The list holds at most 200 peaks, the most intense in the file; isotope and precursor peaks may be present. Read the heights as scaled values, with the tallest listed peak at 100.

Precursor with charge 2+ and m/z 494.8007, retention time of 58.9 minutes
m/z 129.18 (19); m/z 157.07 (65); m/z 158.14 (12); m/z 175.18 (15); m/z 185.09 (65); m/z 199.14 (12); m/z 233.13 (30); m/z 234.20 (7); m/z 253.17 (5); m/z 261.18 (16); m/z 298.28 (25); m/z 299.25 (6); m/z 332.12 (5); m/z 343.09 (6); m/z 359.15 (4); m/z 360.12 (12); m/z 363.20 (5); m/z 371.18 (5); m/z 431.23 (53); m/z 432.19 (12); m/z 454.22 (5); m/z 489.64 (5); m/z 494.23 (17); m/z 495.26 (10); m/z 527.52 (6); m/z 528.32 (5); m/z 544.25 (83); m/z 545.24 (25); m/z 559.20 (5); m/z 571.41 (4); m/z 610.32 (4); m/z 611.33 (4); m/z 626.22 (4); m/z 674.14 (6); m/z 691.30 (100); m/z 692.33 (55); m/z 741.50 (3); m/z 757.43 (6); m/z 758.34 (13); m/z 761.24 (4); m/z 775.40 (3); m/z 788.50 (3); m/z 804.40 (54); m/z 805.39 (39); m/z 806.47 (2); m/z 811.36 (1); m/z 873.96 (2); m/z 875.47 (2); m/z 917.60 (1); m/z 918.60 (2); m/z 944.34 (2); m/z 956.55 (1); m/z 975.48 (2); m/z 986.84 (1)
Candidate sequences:
- ALLFLANAR (prob. 99%)
Modifications: none
Elemental formula: C46H77N13O11
Theoretical neutral mass: 987.5866 Da
Precursor error: +0.3 ppm
Share of listed intensity explained: 67%
Bonds covered: 6 of 8
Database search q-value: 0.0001
Fragment annotation:
157.07: a2 or y1-H2O
175.18: y1
185.09: b2
298.28: b3
343.09: y3-NH3
360.12: y3
431.23: y4
432.19: y4+i
544.25: y5
545.24: y5+i
611.33: b6-H2O
691.30: y6
692.33: y6+i
804.40: y7

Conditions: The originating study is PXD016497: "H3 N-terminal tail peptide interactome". Derived from Xenopus laevis. Conditions of this sample: material: egg extract; extract: biotinylated H3.3 N-terminal tail peptide pull-down, streptavidin beads. Protease for the digest: trypsin. Fragmentation by HCD; spectra measured on Orbitrap Fusion. MS2 resolution: low (0.5 m/z tolerance).